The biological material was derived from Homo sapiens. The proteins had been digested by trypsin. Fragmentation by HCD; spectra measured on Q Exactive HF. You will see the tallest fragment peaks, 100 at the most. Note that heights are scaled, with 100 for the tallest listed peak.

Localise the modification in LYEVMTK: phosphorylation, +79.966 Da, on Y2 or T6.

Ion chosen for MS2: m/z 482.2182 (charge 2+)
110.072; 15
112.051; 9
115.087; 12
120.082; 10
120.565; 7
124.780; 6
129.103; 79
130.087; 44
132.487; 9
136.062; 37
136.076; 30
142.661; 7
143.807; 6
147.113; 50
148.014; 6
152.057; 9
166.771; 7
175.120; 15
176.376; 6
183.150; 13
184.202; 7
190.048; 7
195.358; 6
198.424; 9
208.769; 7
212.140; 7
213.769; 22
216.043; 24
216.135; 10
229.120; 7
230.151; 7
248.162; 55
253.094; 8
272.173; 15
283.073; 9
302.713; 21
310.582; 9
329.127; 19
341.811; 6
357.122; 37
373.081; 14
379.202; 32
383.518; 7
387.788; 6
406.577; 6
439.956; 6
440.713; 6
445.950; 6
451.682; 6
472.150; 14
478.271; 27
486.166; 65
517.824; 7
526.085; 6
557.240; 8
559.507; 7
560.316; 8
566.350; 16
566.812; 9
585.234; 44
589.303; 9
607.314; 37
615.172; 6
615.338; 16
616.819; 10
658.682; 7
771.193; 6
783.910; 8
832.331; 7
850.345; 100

ion(s): y2 at 248.162, b3 at 486.166 and b4 at 585.234 | fits: Y2 | does not fit: T6. Y2 is the site: LY[+79.9663]EVMTK.

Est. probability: 0.99
Peak annotations: y1-H2O 129.103, y1-NH3 130.087, imm(Y) 136.076, y1 147.113, imm(Y(ph)) 216.043, int. EV 229.120, y2-H2O 230.151, y2 248.162, a2 329.127, b2 357.122, int. Y[+79.9663]E 373.081, y3 379.202, int. Y[+79.9663]EV 472.150, y4 478.271, b3 486.166, a4 557.240, b4 585.234, y5-H2O 589.303, y5 607.314, y6-H2O 832.331, y6 850.345